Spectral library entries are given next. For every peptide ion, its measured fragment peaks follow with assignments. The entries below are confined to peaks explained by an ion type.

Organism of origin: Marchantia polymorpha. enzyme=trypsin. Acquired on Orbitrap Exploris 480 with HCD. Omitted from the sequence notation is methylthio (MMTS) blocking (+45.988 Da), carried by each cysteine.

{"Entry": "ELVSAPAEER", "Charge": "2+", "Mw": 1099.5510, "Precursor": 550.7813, "ions": [[175.119,15,"y1"],[215.139,69,"a2"],[225.123,11,"b2-H2O"],[240.134,10,"APA internal"],[243.133,44,"b2"],[298.140,7,"PAE internal"],[301.150,18,"y5(2+)"],[304.161,14,"y2"],[324.191,5,"b3-H2O"],[411.223,4,"b4-H2O"],[504.241,4,"y4"],[584.266,9,"y5-NH3"],[601.293,82,"y5"],[672.330,24,"y6"],[759.362,100,"y7"],[858.430,46,"y8"]]}
P(correct): 99%

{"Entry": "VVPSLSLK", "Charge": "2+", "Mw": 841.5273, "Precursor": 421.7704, "ions": [[129.102,13,"y1-H2O"],[130.086,7,"y1-NH3"],[147.113,15,"y1"],[171.149,100,"a2"],[199.144,24,"b2"],[260.196,6,"y2"],[270.145,4,"SLS-H2O internal"],[280.165,9,"PSL-H2O internal"],[288.154,5,"SLS internal"],[298.176,8,"PSL internal"],[322.702,50,"y6(2+)"],[347.228,17,"y3"],[385.207,15,"PSLS internal"],[460.313,12,"y4"],[498.292,4,"PSLSL internal"],[547.344,33,"y5"],[626.386,5,"y6-H2O"],[644.396,79,"y6"]]}
P(correct): 99%

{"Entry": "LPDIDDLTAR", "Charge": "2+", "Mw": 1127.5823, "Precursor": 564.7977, "ions": [[158.092,3,"y1-NH3"],[173.092,3,"TA internal"],[175.119,18,"y1"],[183.149,14,"a2"],[185.092,20,"PD-CO internal"],[187.144,3,"LT-CO internal"],[197.128,3,"LT-H2O internal"],[201.123,10,"DI-CO internal"],[211.144,9,"b2"],[213.087,57,"PD internal"],[215.139,4,"LT internal"],[229.118,4,"DI internal"],[229.130,3,"y2-NH3"],[246.156,5,"y2"],[298.176,3,"a3"],[326.170,21,"b3"],[330.178,3,"y3-NH3"],[347.204,6,"y3"],[441.199,5,"PDID internal"],[460.287,24,"y4"],[499.249,4,"y9-H2O(2+)"],[508.256,52,"y9(2+)"],[556.226,4,"PDIDD internal"],[575.314,28,"y5"],[690.341,61,"y6"],[803.425,54,"y7"],[918.452,100,"y8"],[1015.503,28,"y9"]]}
P(correct): 99%

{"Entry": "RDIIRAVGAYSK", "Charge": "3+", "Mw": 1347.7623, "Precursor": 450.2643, "ions": [[129.102,85,"y1-H2O"],[130.086,53,"y1-NH3"],[136.076,88,"Y immonium"],[147.113,55,"y1"],[199.107,7,"y3(2+)"],[216.134,12,"y2-H2O"],[234.144,35,"y2"],[272.135,13,"b2"],[327.705,11,"b5(2+)"],[354.711,5,"b6-NH3(2+)"],[363.223,4,"b6(2+)"],[385.218,6,"b3"],[397.208,4,"y3"],[441.268,30,"b8(2+)"],[444.257,9,"precursor-H2O(3+)"],[476.787,100,"b9(2+)"],[498.302,5,"b4"],[558.319,62,"b10(2+)"],[587.837,73,"y11-H2O(2+)"],[592.829,19,"b11-H2O(2+)"],[596.838,4,"y11(2+)"],[601.834,30,"b11(2+)"],[708.414,11,"b6-NH3"],[864.499,6,"b8-NH3"],[935.539,9,"b9-NH3"],[952.568,4,"b9"]]}
P(correct): 90%

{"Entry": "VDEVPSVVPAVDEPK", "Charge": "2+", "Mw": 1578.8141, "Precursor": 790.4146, "ions": [[129.102,3,"y1-H2O"],[147.112,2,"y1"],[157.097,3,"PS-CO internal"],[167.081,4,"PS-H2O internal"],[169.097,6,"PA internal"],[185.092,10,"PS internal"],[187.107,11,"a2"],[201.123,6,"EV-CO internal"],[215.102,59,"b2"],[226.155,2,"y2-H2O"],[229.118,3,"EV internal"],[244.165,8,"y2"],[245.076,16,"DE internal"],[266.149,10,"VPS-H2O internal"],[268.165,2,"VPA internal"],[284.160,19,"VPS internal"],[316.150,8,"a3"],[326.134,3,"b3-H2O"],[344.145,98,"b3"],[355.199,5,"y3-H2O"],[373.207,2,"y3"],[383.192,6,"PAVD internal"],[383.228,14,"VPSV internal"],[415.218,9,"a4"],[441.198,2,"DEVP internal"],[443.213,6,"b4"],[488.235,6,"y4"],[512.233,16,"PAVDE internal"],[551.318,3,"PSVVPA internal"],[569.310,11,"y11(2+)"],[587.302,5,"y5"],[609.287,2,"b6-H2O"],[627.297,3,"b6"],[737.375,4,"y7-H2O"],[755.392,77,"y7"],[854.459,18,"y8"],[953.528,8,"y9"],[1040.560,12,"y10"],[1119.604,4,"y11-H2O"],[1137.613,100,"y11"],[1236.677,2,"y12"]]}
P(correct): 99%

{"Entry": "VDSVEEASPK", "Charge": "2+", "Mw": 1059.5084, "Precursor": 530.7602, "ions": [[129.102,62,"y1-H2O"],[130.086,8,"y1-NH3"],[147.113,26,"y1"],[157.097,4,"SP-CO internal"],[175.071,3,"DS-CO internal"],[185.092,4,"SP internal"],[187.107,74,"a2"],[201.123,5,"VE-CO internal"],[203.066,6,"DS internal"],[215.102,68,"b2"],[226.154,18,"y2-H2O"],[229.118,4,"VE internal"],[244.165,100,"y2"],[256.129,9,"ASP internal"],[259.092,7,"EE internal"],[284.123,30,"b3-H2O"],[302.134,21,"b3"],[312.119,7,"EEA-H2O internal"],[316.149,4,"SVE internal"],[330.129,7,"EEA internal"],[331.197,34,"y3"],[383.191,4,"b4-H2O"],[384.223,9,"y4-H2O"],[402.234,19,"y4"],[445.192,4,"SVEE internal"],[513.267,5,"y5-H2O"],[642.309,14,"y6-H2O"],[660.318,85,"y6"],[759.386,21,"y7"],[828.408,7,"y8-H2O"],[846.418,78,"y8"],[943.435,15,"y9-H2O"],[961.446,73,"y9"]]}
P(correct): 99%